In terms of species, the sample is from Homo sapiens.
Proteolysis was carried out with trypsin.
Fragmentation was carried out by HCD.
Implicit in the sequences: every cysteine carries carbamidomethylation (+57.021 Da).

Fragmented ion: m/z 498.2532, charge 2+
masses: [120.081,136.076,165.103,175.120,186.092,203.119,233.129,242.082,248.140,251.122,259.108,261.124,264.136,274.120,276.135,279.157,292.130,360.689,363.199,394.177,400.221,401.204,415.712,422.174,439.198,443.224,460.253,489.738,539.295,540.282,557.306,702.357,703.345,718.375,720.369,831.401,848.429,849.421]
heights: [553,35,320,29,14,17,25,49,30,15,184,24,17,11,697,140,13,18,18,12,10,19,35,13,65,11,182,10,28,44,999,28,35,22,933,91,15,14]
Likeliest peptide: FQYPPSTR (0.99)
Modified residues: none
Molecular formula: C46H66N12O13
Calculated mass: 994.4872 Da
Mass error: +4.6 ppm
Explained intensity: 89%
Bond coverage: 6 of 7
Species: Homo sapiens
Observed mass: 994.492 Da
Residues the ladder does not order: S6-T7
What each peak is:
120.08 → imm. F
136.08 → imm. Y
175.12 → y1
233.13 → int YP-CO
248.14 → a2
259.11 → b2-NH3
261.12 → int YP
264.14 → int QY-CO
276.14 → b2
279.16 → y5^2
292.13 → int QY
360.69 → y6^2
363.20 → y3
415.71 → y7-H2O^2
422.17 → b3-NH3
439.20 → b3
443.22 → y4-NH3
460.25 → y4
489.74 → parent-NH3^2
539.30 → y5-H2O
540.28 → y5-NH3
557.31 → y5
702.36 → y6-H2O
703.35 → y6-NH3
720.37 → y6
831.40 → y7-NH3
848.43 → y7